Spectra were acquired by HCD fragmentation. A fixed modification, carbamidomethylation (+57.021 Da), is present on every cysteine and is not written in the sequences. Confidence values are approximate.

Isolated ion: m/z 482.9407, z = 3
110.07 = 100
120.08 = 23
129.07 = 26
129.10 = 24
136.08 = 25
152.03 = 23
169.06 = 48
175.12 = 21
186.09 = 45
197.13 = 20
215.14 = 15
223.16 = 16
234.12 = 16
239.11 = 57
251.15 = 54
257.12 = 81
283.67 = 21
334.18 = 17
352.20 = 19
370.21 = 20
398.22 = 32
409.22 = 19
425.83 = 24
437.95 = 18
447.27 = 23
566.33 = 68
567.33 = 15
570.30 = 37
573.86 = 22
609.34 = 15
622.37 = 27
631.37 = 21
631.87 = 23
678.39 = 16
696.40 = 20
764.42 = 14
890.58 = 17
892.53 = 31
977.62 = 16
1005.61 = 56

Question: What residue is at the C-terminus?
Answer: Threonine [T].

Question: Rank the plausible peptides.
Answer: GQDIRIPTPVIHT
ID confidence: 99%

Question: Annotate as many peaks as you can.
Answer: 257.12: y2; 129.07: y2(2+); 370.21: y3; 566.33: y5; 283.67: y5(2+); 764.42: y7; 573.86: y10(2+); 631.37: y11(2+); 186.09: b2; 570.30: b5; 239.11: y2-H2O; 352.20: y3-H2O; 622.37: y11-H2O(2+); 169.06: b2-NH3; 197.13: internal-PV; 223.16: internal-IH-CO; 251.15: internal-IH; 447.27: internal-PVIH; 110.07: immonium H; 631.87: y11(2+) M+1

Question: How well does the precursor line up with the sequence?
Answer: That is an error of +0.8 ppm, since the calculated m/z is 482.9403.

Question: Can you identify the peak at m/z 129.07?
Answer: For m/z 129.07, the assignment is y2(2+): the last 2 residues (HT), charge 2+.

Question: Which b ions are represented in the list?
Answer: b2 and b5.